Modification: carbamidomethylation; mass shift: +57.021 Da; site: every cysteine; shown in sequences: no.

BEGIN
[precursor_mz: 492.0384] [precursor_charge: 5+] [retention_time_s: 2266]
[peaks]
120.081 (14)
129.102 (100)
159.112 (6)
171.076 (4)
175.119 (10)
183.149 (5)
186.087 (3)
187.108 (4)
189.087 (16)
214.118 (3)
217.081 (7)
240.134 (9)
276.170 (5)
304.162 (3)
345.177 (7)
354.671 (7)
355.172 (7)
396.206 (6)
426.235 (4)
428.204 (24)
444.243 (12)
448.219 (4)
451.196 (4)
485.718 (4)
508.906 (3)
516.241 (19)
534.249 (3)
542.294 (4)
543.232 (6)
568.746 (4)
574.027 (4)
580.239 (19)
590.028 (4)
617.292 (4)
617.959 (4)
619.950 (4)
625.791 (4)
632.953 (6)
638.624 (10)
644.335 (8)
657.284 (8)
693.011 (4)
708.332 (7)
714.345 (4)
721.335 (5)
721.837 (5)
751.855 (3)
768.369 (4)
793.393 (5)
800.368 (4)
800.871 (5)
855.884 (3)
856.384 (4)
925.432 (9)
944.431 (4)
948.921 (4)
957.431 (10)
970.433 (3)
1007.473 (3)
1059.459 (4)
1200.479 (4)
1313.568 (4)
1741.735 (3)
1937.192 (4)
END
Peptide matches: {"VSEKVGGAEGTKLDDDFKEM(+15.99)ER": "99%"}
Protein match: Endophilin-A1 (SH3GL2, Q99962); Species: Homo sapiens; Observed mass: 2455.156 Da; Residues the ladder does not order: V1-S2, G6-E9, G10-T11
Fragment matches:
| m/z | ion |
|---|---|
| 175.12 | y1 |
| 304.16 | y2 |
| 451.20 | y3 |
| 580.24 | y4 |
| 708.33 | y5 |
| 354.67 | y5++ |
| 428.20 | y6++ |
| 970.43 | y7 |
| 485.72 | y7++ |
| 543.23 | y8++ |
| 1200.48 | y9 |
| 1313.57 | y10 |
| 657.28 | y10++ |
| 721.34 | y11++ |
| 800.37 | y13++ |
| 957.43 | y17++ |
| 638.62 | y17+++ |
| 714.35 | y19+++ |
| 187.11 | b2 |
| 444.24 | b4 |
| 516.24 | y4-CH4SO |
| 644.34 | y5-CH4SO |
| 396.21 | y6-CH4SO++ |
| 768.37 | y13-CH4SO++ |
| 855.88 | y14-H2O++ |
| 856.38 | y14-NH3++ |
| 925.43 | y17-CH4SO++ |
| 948.92 | y17-NH3++ |
| 426.24 | b4-H2O |
| 159.11 | a2 |
| 186.09 | internal GGA |
| 214.12 | internal VGG |
| 345.18 | internal SEK |
| 120.08 | immonium F |
| 721.84 | y11++ 13C |
| 800.87 | y13++ 13C |

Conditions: The sample was sourced from Homo sapiens. Recorded for this sample: clinical group: histologically normal; time: adult; material: frontal cortex; extract: basic reversed-phase peptide fractionation; method: basic reversed-phase fractionation, LTQ Orbitrap Elite; fraction: 08. The proteins were cleaved with trypsin. Fragmented by HCD.